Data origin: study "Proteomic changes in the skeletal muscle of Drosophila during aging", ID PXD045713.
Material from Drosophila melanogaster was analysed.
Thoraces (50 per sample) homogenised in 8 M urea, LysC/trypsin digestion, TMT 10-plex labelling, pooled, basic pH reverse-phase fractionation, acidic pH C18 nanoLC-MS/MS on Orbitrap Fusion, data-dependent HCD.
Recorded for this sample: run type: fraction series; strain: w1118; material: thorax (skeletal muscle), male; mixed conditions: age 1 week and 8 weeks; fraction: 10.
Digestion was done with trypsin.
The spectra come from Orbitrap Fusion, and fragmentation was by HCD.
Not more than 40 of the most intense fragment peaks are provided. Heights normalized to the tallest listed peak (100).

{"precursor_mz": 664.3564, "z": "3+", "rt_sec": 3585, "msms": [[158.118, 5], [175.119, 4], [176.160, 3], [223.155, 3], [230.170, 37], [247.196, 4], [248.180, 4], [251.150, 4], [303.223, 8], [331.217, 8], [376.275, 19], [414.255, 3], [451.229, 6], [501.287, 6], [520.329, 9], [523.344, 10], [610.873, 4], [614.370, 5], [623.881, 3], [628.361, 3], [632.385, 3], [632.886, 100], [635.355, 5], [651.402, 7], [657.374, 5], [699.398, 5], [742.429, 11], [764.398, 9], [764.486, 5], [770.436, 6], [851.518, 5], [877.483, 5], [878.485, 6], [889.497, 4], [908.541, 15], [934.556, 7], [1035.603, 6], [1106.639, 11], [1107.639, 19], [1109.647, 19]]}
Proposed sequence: (+229.16)-QQAAAAVQM(+15.99)GDDALK(+229.16)
ID confidence: 0.90
Mods: a TMT 6/10/11-plex tag on the N-terminus, oxidation on M9 and a TMT 6/10/11-plex tag on K15
Elemental formula: C78[13C]8H145N21[15N]2O28S
Calculated mass: 1990.0559 Da
Intensity explained: 17%
Bonds covered: 4 of 14
Species: Drosophila melanogaster
Neutral mass: 1990.047 Da
Order not shown by the fragments: Q1-A4, V7-L14
Identified fragments: 230.170: cleaved tag | 376.275: y1 | 628.361: b4 | 699.398: b5 | 770.436: b6